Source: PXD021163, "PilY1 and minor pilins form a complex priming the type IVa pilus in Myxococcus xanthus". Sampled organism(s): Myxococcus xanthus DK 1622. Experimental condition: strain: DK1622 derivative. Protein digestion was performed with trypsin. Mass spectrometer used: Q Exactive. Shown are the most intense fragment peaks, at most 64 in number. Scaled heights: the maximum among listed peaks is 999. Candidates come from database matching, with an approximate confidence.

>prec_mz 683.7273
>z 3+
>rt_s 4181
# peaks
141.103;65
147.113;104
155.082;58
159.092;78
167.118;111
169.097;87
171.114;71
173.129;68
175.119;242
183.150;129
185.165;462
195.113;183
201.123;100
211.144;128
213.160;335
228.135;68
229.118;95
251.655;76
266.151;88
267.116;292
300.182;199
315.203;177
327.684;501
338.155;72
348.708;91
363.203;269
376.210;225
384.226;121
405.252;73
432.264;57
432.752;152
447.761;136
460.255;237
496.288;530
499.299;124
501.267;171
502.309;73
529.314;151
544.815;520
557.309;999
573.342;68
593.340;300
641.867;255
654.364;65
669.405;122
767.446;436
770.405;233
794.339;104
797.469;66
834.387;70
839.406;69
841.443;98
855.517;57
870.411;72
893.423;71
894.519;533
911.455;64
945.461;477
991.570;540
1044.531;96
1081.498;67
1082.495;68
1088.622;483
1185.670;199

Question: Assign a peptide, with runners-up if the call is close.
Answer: PLPPPPPAPPPPPQGLPQVR - 99%

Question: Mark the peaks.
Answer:
y1: 175.119
a2: 183.150
b2: 211.144
int. PPA: 266.151
int. PPPA: 363.203
b4: 405.252
y8^2+: 447.761
int. PPPPA: 460.255
y9^2+: 496.288
y4: 499.299
y10^2+: 544.815
int. PPPPPA: 557.309
y11^2+: 593.340
y12^2+: 641.867
y6: 669.405
b8: 767.446
y7: 797.469
y8: 894.519
y9: 991.570
y10: 1088.622
y11: 1185.670